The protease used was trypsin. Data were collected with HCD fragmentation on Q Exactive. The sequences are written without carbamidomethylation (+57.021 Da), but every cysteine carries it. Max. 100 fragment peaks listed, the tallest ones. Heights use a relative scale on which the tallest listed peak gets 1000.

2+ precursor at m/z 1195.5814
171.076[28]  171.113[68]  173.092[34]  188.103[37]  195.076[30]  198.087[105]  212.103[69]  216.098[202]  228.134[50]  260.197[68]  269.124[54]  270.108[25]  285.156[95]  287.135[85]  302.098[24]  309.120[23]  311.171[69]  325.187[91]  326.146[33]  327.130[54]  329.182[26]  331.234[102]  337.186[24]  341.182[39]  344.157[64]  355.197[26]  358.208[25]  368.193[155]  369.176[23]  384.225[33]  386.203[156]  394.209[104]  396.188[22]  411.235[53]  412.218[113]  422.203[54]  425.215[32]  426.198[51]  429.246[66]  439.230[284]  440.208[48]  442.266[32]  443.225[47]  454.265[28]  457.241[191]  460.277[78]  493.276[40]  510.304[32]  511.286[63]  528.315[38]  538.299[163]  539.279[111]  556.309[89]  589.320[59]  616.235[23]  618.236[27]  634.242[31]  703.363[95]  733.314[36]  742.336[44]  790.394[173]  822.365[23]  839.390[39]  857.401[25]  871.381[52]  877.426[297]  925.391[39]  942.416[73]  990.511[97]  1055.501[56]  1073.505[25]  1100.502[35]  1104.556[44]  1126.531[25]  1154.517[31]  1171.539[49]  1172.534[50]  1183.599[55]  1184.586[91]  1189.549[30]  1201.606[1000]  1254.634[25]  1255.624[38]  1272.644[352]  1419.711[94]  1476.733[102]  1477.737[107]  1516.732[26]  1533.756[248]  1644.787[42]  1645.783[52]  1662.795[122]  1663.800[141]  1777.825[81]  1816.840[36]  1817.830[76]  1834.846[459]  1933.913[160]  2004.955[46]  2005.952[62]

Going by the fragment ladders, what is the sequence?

For the precursor at m/z 1195.5814 in charge state 2+, the neutral mass is 2389.148 Da.

y ions read from the C-terminal end; the starting point is water plus a proton (19.018):
y2 260.197: +241.179 = possibly K + L/I (order not shown)
y3 331.234: +71.037 = A
y4 460.277: +129.043 = E
y5 589.320: +129.043 = E
y6 703.363: +114.043 = N
y7 790.394: +87.031 = S
y8 877.426: +87.032 = S
y9 990.511: +113.085 = L/I
y10 1104.556: +114.045 = N
y11 1201.606: +97.050 = P
y12 1272.644: +71.038 = A
y13 1419.711: +147.067 = F
y14 1476.733: +57.022 = G
y15 1533.756: +57.023 = G
y16 1662.795: +129.039 = E
y17 1777.825: +115.030 = D
y18 1834.846: +57.021 = G
y19 1933.913: +99.067 = V
y20 2004.955: +71.042 = A
Step from the last y ion to MH+: 385.20 = a gap, left open

Series: b; read from: N-terminus; start: a proton (1.007):
b2 171.113: +170.106 = possibly A + V, or G + L/I (order not shown)
b3 285.156: +114.043 = N
b4 386.203: +101.047 = T
b5 457.241: +71.038 = A
b6 556.309: +99.068 = V
b(n) 857.401: +301.092 = possibly D + W (order not shown)
b(n) 1189.549: +332.148 = a gap, left open

Putting the steps together: [170.106]NTAVGDEGGFAPNLSSNEEA[241.179]. This is not a full sequence. L is written for L/I.

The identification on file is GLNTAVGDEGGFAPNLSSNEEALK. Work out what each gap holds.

170.106 = GL (calculated 170.106)
241.179 = LK (calculated 241.179)
Peptide mass: 2389.140 Da (calculated).

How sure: 99%
Ion assignments:
| m/z | ion |
|---|---|
| 171.11 | b2 |
| 173.09 | int. TA |
| 188.10 | int. NT-CO |
| 198.09 | int. NT-H2O |
| 212.10 | int. PN |
| 216.10 | int. NT |
| 228.13 | int. LN |
| 260.20 | y2 |
| 269.12 | int. NTA-H2O |
| 285.16 | b3 |
| 287.14 | int. NTA |
| 302.10 | int. GDE |
| 311.17 | int. LNT-H2O |
| 325.19 | int. PNL |
| 329.18 | int. LNT |
| 331.23 | y3 |
| 358.21 | a4 |
| 368.19 | b4-H2O |
| 369.18 | b4-NH3 |
| 386.20 | b4 |
| 412.22 | int. PNLS |
| 429.25 | a5 |
| 439.23 | b5-H2O |
| 442.27 | y4-H2O |
| 457.24 | b5 |
| 460.28 | y4 |
| 528.32 | a6 |
| 538.30 | b6-H2O |
| 539.28 | b6-NH3 |
| 556.31 | b6 |
| 589.32 | y5 |
| 703.36 | y6 |
| 790.39 | y7 |
| 839.39 | b9-H2O |
| 857.40 | b9 |
| 877.43 | y8 |
| 990.51 | y9 |
| 1100.50 | b12-H2O |
| 1104.56 | y10 |
| 1171.54 | b13-H2O |
| 1172.53 | b13-H2O isotope |
| 1183.60 | y11-H2O |
| 1184.59 | y11-NH3 |
| 1189.55 | b13 |
| 1201.61 | y11 |
| 1254.63 | y12-H2O |
| 1255.62 | y12-NH3 |
| 1272.64 | y12 |
| 1419.71 | y13 |
| 1476.73 | y14 |
| 1477.74 | y14 isotope |
| 1516.73 | y15-NH3 |
| 1533.76 | y15 |
| 1644.79 | y16-H2O |
| 1645.78 | y16-NH3 |
| 1662.80 | y16 |
| 1663.80 | y16 isotope |
| 1777.83 | y17 |
| 1816.84 | y18-H2O |
| 1817.83 | y18-NH3 |
| 1834.85 | y18 |
| 1933.91 | y19 |
| 2004.96 | y20 |
| 2005.95 | y20 isotope |